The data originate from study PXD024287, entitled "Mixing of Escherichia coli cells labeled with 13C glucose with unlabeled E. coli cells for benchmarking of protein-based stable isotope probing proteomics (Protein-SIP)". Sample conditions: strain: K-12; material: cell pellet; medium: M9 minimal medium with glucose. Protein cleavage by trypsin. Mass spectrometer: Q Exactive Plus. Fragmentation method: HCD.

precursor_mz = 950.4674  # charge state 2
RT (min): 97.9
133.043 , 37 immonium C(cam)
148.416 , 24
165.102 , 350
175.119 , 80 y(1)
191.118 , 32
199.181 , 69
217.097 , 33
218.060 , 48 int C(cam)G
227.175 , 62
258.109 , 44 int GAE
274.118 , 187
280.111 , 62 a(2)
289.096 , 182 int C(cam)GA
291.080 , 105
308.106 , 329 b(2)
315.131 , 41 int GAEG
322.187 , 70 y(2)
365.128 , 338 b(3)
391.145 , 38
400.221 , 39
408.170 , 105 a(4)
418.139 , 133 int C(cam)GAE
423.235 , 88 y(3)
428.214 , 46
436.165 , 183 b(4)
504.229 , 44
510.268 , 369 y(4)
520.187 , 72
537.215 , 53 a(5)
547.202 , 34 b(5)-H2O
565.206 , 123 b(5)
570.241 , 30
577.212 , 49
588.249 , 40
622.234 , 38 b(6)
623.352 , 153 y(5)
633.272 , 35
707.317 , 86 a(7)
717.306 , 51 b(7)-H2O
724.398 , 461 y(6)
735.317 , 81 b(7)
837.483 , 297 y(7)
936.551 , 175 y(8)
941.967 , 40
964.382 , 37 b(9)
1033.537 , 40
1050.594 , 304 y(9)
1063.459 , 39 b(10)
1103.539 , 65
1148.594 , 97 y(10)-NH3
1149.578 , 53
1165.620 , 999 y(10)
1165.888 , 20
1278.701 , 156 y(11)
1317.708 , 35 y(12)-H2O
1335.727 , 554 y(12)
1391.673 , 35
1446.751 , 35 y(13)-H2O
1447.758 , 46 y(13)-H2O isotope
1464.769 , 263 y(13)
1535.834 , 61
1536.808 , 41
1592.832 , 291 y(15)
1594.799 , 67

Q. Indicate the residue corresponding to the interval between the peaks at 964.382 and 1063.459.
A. They sit 99.077 apart, and that matches valine (V) (residue mass 99.068).

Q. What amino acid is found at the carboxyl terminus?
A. The residue is arginine (R).

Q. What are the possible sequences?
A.
- FC(cam)GAEGLN(deam)NVITLSTFR: 0.95